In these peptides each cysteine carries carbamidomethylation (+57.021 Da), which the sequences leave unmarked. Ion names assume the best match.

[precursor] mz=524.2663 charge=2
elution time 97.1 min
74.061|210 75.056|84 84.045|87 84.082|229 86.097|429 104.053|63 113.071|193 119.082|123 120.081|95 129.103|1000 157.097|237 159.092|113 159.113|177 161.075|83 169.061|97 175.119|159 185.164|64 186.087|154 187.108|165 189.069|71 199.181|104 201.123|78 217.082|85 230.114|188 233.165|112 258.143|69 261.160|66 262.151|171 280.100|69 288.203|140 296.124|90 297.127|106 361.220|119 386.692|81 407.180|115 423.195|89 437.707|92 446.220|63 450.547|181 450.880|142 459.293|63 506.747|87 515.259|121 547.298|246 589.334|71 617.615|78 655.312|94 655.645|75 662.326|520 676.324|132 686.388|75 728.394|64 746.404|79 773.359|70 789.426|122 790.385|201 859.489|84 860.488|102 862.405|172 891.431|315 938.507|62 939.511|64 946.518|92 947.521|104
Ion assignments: 175.12 y1 +R, 262.15 y2 +S, 361.22 y3 +V, 547.30 y4 +W, 662.33 y5 +D, 790.39 y6 +Q, 891.43 y7 +T, 446.22 y7²⁺, 157.10 b2 +GV, 258.14 b3 +T, 773.36 y6-NH3, 386.69 y6-H2O²⁺, 437.71 y7-NH3²⁺, 129.10 a2, 515.26 parent-H2O²⁺, 74.06 imm T, 84.05 imm Q-NH3, 159.09 imm W
Putative peptide: GVTQDWVSR
ID confidence: 99%
PTMs: none; Mass error: +3.4 ppm; Measured neutral mass: 1046.518 Da; Stretches of unproven order: G1-V2

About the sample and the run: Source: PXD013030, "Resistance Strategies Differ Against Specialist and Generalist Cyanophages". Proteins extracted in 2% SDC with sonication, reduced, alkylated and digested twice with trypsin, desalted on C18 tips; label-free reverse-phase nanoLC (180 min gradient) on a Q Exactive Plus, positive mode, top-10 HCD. Recorded for this sample: organism: Synechococcus; treatment: cyanophage infection. Proteolysis: trypsin. Fragmentation: HCD.